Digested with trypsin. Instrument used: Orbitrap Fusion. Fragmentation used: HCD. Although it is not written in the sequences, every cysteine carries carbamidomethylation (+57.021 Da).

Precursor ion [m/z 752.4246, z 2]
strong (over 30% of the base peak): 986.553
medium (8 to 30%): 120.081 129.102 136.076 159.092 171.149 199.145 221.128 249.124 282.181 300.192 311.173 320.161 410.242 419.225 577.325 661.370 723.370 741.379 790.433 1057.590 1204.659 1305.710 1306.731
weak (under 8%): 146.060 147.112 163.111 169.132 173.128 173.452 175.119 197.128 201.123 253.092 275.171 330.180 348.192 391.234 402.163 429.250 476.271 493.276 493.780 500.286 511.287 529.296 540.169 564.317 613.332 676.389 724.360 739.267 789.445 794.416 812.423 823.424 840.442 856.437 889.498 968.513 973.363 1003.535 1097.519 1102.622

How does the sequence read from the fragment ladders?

The precursor ion at m/z 752.4246 carries charge 2+, so its neutral mass is 1502.835 Da.

We read the y series from the C-terminus, starting from water plus a proton (19.018):
y1 147.112: +128.094 = K
y 476.271: +329.159 = a gap, left open
y 577.325: +101.054 = T
y 676.389: +99.064 = V
y 790.433: +114.044 = N
y 889.498: +99.065 = V
y 986.553: +97.055 = P
y 1057.590: +71.037 = A
y 1204.659: +147.069 = F
y 1305.710: +101.051 = T
Intact peptide (MH+) less the final y ion: 198.13 = a gap consistent with V + V

Reading the b ions from the N-terminus, with a proton (1.007) as the start:
b2 199.145: +198.138 = a gap consistent with V + V
b3 300.192: +101.047 = T

So far the sequence reads [198.138]TFAPVNVT[329.159]K, with masses in place of the unread parts.

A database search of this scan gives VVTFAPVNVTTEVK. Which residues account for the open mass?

VV accounts for the 198.138 gap (calc. 198.137).
TEV accounts for the 329.159 gap (calc. 329.159).
Peptide mass: 1502.834 Da (calculated).

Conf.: very high, 99%
Matched peaks: 147.112 [y1] | 476.271 [y4] | 577.325 [y5] | 676.389 [y6] | 790.433 [y7] | 889.498 [y8] | 986.553 [y9] | 493.780 [y9²⁺] | 1057.590 [y10] | 529.296 [y10²⁺] | 1204.659 [y11] | 1305.710 [y12] | 199.145 [b2] | 300.192 [b3] | 129.102 [y1-H2O] | 282.181 [b3-H2O] | 429.250 [b4-H2O] | 500.286 [b5-H2O] | 171.149 [a2] | 169.132 [internal PV-CO] | 173.128 [internal VT-CO] | 197.128 [internal PV] | 201.123 [internal VT] | 221.128 [internal TF-CO] | 249.124 [internal TF] | 311.173 [internal PVN] | 320.161 [internal TFA] | 330.180 [internal VTF-H2O] | 348.192 [internal VTF] | 410.242 [internal PVNV] | 511.287 [internal PVNVT] | 120.081 [Imm-F]